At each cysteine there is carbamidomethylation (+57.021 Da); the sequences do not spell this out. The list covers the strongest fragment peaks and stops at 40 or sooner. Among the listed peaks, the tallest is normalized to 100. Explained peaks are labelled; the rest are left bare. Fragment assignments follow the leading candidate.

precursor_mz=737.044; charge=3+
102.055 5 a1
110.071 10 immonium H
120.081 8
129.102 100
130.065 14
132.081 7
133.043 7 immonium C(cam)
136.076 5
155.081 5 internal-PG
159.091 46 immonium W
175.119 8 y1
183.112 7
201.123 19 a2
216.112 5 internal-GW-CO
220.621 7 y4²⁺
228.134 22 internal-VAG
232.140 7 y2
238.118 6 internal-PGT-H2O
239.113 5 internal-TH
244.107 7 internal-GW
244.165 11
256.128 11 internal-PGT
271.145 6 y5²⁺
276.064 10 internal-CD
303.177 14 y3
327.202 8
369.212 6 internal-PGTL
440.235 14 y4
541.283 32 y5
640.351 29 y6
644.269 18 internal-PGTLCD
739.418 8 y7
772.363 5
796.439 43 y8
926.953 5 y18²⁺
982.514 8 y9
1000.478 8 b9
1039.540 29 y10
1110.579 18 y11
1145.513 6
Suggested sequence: EVKPGTLCDVAGWGVVTHAGR [0.99]
Matched intensity: 71%
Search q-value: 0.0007
Precursor neutral mass: 2208.110 Da

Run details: Source species: Rattus norvegicus. The sample: method: nanoLC-MS/MS, data-dependent acquisition, label-free. Digestion: trypsin.